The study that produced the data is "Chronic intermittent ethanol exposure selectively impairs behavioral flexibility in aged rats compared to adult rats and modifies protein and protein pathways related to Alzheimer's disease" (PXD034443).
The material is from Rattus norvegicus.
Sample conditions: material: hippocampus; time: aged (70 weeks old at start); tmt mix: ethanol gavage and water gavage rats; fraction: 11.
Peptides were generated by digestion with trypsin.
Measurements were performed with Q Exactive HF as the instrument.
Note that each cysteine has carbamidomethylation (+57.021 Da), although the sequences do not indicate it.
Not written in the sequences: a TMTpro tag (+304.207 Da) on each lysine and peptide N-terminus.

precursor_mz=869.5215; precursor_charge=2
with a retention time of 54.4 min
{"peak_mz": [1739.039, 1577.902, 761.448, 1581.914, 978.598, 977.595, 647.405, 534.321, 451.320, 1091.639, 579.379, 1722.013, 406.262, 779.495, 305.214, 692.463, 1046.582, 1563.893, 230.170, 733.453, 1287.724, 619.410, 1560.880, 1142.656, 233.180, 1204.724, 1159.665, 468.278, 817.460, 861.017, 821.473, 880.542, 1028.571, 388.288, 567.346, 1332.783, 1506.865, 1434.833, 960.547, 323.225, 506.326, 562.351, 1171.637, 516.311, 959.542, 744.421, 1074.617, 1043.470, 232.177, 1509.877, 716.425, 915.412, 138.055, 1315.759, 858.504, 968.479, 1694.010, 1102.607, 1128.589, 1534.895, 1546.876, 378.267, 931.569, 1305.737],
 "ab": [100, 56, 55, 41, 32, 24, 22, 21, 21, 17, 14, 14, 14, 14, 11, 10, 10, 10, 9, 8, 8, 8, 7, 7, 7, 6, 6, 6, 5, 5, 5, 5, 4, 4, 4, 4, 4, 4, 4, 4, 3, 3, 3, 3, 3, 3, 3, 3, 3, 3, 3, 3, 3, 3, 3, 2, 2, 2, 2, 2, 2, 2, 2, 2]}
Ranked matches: {"TQLNPTSLQK": "99%"}
Mods: only the fixed ones
Chemical formula: C64[13C]14H134N16[15N]4O23
Precursor error: +0.2 ppm
Intensity explained: 46%
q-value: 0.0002
Annotation: 451.320 [y1 +K], 579.379 [y2 +Q], 692.463 [y3 +L], 779.495 [y4 +S], 880.542 [y5 +T], 977.595 [y6 +P], 1091.639 [y7 +N], 1204.724 [y8 +L], 1332.783 [y9 +Q], 406.262 [b1 +T], 534.321 [b2 +Q], 647.405 [b3 +L], 761.448 [b4 +N], 858.504 [b5 +P], 959.542 [b6 +T], 1046.582 [b7 +S], 1159.665 [b8 +L], 1287.724 [b9 +Q], 562.351 [y2-NH3], 1074.617 [y7-NH3], 1315.759 [y9-NH3], 516.311 [b2-H2O], 744.421 [b4-NH3], 1028.571 [b7-H2O], 378.267 [a1], 506.326 [a2], 619.410 [a3], 733.453 [a4], 305.214 [cleaved tag]